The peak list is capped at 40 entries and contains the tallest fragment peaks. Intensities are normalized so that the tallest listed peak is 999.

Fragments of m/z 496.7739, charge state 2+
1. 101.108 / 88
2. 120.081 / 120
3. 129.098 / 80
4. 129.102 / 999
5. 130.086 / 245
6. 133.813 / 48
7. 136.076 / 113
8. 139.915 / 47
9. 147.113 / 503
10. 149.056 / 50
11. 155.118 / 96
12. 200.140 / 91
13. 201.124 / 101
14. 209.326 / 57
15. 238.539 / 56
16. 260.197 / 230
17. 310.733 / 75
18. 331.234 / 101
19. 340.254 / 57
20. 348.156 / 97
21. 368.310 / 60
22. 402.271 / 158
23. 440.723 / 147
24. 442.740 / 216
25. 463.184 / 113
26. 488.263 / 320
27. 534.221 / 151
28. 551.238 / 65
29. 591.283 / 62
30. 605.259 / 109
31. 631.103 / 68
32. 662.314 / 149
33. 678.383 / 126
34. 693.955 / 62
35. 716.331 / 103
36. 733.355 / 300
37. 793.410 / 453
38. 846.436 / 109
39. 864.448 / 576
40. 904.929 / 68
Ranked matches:
  KADFEAALK 0.99
Precursor mass error: -0.6 ppm | Bond coverage: 7 of 8 | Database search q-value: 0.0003 | Source protein: Eukaryotic translation initiation factor 3 subunit A (PBANKA_1428700, A0A509AUK4) | Protein positions: 825-833 | Organism: Plasmodium berghei
Labelled peaks: 101.11 (a1) | 120.08 (imm. F) | 129.10 (y1-H2O) | 130.09 (y1-NH3) | 147.11 (y1) | 200.14 (b2) | 260.20 (y2) | 331.23 (y3) | 348.16 (int. FEA) | 402.27 (y4) | 463.18 (int. ADFE) | 488.26 (precursor-NH3++) | 591.28 (b5) | 662.31 (b6) | 678.38 (y6) | 716.33 (b7-NH3) | 733.36 (b7) | 793.41 (y7) | 846.44 (b8) | 864.45 (y8)

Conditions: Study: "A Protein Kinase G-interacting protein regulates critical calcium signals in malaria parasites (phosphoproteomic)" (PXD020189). Origin (species): Plasmodium berghei ANKA. Proteolytic enzyme: trypsin. Measured on Orbitrap Fusion Lumos.